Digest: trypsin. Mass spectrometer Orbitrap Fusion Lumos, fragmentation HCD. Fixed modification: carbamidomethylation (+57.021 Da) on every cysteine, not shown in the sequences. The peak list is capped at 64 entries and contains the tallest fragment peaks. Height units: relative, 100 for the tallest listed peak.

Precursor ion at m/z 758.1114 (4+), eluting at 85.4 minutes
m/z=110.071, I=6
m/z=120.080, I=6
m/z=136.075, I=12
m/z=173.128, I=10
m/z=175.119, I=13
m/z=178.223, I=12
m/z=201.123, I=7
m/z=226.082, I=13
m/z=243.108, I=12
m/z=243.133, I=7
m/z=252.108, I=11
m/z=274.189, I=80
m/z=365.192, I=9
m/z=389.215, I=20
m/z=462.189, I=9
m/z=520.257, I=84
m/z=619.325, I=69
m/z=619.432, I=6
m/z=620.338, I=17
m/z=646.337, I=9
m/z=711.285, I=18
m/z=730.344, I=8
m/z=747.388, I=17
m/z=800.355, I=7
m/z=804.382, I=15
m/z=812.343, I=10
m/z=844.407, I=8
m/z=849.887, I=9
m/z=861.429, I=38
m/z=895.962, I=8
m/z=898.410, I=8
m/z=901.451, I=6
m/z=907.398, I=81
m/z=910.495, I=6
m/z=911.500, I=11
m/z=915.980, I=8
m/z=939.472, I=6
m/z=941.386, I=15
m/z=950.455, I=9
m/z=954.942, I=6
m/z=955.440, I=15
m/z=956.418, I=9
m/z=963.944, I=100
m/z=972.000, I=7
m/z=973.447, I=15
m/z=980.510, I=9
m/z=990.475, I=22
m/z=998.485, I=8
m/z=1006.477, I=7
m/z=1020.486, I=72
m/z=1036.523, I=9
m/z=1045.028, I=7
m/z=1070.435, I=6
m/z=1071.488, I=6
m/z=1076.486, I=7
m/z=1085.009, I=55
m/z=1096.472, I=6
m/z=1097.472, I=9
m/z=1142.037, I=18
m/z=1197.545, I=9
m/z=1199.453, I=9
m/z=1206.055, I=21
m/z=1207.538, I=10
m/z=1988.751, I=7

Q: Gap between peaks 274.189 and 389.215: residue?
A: The residue mass of aspartate (D) is 115.027, which matches the gap of 115.026.

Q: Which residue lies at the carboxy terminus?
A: That is arginine (R).

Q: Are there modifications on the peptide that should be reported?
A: Negative.

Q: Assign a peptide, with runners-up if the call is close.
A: {"HNLCGETEEEMIRVDILENQVMDVR": "99%"}

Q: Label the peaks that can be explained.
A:
110.071 → immonium H
175.119 → y1
243.108 → internal NQ
243.133 → internal LE
252.108 → b2
274.189 → y2
365.192 → b3
389.215 → y3
462.189 → b8-H2O++
520.257 → y4
619.325 → y5
711.285 → b6
730.344 → y6-NH3
747.388 → y6
800.355 → b13++
804.382 → b20+++
812.343 → b7
844.407 → y7-NH3
849.887 → b14++
861.429 → y7
907.398 → b15++
915.980 → y15++
941.386 → b8
954.942 → b16-H2O++
955.440 → b16-NH3++
963.944 → b16++
972.000 → y16-NH3++
973.447 → y8-NH3
980.510 → y16++
990.475 → y8
1020.486 → b17++
1036.523 → y17-NH3++
1045.028 → y17++
1070.435 → b9
1076.486 → b18-NH3++
1085.009 → b18++
1142.037 → b19++
1197.545 → b20-NH3++
1199.453 → b10
1206.055 → b20++

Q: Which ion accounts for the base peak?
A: The peak at m/z 963.944 is b16++: the first 16 residues (HNLCGETEEEMIRVDI), charge 2+.

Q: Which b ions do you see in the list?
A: b2, b3, b6, b7, b8, b9, b10, b13, b14, b15, b16, b17, b18, b19 and b20.